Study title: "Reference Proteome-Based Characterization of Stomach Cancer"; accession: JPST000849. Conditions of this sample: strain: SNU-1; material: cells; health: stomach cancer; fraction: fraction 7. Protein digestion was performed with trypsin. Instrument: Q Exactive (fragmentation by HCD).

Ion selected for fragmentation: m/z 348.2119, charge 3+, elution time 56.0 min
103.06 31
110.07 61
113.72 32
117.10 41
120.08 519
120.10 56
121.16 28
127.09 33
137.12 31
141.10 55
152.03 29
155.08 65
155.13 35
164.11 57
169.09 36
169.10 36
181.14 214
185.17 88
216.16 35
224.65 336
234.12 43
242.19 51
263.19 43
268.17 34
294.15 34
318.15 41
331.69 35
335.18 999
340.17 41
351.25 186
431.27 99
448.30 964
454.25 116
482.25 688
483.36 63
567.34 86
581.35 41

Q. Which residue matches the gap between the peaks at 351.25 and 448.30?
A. For a gap of 97.05, the match is proline (P), with residue mass 97.05.

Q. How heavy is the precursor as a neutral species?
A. 1041.614 Da, found by subtracting 1.00728 from the m/z and multiplying the difference by 3.

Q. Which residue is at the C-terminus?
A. It is arginine (R).

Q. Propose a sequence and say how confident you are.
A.
- R(+6)GDFIPGLR(+6) - 0.99

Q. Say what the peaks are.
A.
immonium F	120.08
int. PG-CO	127.09
int. PG	155.08
y1-NH3	164.11
y1	181.14
y4^2	224.65
int. IPG	268.17
b3-NH3	318.15
b3	335.18
y3	351.25
y4-NH3	431.27
y4	448.30
a4	454.25
b4	482.25

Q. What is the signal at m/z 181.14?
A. That peak, m/z 181.14, is y1: the last residue (R), charge 1+.

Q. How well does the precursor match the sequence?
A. Theoretical m/z = 348.2114, thus error = +1.6 ppm.